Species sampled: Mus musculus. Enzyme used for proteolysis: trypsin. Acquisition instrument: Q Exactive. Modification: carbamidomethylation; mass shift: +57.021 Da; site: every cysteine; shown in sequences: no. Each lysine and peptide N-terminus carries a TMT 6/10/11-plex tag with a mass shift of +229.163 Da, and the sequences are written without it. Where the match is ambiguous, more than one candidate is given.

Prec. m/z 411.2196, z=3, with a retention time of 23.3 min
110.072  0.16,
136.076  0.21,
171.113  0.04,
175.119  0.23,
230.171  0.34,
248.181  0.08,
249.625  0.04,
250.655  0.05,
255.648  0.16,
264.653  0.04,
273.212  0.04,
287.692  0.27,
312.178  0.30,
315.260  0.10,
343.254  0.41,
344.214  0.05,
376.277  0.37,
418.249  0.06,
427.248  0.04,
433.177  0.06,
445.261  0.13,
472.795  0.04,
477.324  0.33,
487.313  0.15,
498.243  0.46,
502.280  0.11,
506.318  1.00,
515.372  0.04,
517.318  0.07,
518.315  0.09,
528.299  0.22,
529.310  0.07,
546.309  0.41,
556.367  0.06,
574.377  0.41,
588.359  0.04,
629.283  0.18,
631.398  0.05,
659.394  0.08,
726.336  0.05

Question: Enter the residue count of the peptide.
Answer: Peptide length = 8 residues.

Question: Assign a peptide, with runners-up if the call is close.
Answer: {"IYPMGEHR": 0.99}

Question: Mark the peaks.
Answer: 175.119 (y1); 312.178 (y2); 498.243 (y4); 249.625 (y4++); 629.283 (y5); 726.336 (y6); 343.254 (b1); 506.318 (b2); 315.260 (a1); 110.072 (imm(H)); 136.076 (imm(Y)); 230.171 (whole tag)